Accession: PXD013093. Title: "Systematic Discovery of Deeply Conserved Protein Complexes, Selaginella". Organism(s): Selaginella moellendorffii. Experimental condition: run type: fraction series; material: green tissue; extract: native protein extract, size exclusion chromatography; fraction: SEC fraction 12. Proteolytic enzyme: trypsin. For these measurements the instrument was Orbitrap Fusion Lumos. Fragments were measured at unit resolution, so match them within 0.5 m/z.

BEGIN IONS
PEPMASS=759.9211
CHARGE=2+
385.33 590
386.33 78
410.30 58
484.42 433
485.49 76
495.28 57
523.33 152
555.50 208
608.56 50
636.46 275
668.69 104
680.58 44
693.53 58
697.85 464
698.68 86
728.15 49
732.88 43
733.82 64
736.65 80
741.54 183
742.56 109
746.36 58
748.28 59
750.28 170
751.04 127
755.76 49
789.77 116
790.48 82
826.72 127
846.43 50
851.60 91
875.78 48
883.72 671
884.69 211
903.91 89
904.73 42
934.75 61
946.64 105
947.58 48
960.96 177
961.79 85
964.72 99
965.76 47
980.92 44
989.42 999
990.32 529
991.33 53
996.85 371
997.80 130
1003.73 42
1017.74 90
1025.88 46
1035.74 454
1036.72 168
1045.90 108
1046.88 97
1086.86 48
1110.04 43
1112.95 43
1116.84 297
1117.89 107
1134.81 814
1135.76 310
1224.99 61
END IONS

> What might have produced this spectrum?
M[Oxidation]FDILGASLAVPLR (0.99)

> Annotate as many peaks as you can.
385.33 -> y3; 386.33 -> y3+i; 410.30 -> b3; 484.42 -> y4; 485.49 -> y4+i; 495.28 -> a4; 523.33 -> b4; 555.50 -> y5; 608.56 -> a5; 636.46 -> b5; 668.69 -> y6; 693.53 -> b6; 746.36 -> b7-H2O; 755.76 -> y7; 826.72 -> y8; 851.60 -> b8; 883.72 -> y9; 884.69 -> y9+i; 946.64 -> b9-H2O; 947.58 -> b9-H2O+i; 964.72 -> b9; 965.76 -> b9+i; 996.85 -> y10; 997.80 -> y10+i; 1017.74 -> b10-H2O; 1035.74 -> b10; 1036.72 -> b10+i; 1110.04 -> y11; 1116.84 -> b11-H2O; 1117.89 -> b11-H2O+i; 1134.81 -> b11; 1135.76 -> b11+i; 1224.99 -> y12

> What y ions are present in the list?
y3, y4, y5, y6, y7, y8, y9, y10, y11 and y12.

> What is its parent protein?
GST N-terminal domain-containing protein (SELMODRAFT_131933, D8T4R1), residues 62 to 75 (not unique: other genes encoding it, 1).

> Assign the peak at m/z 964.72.
mz=964.72; ion=b9; description=the first 9 residues (MFDILGASL), charge 1+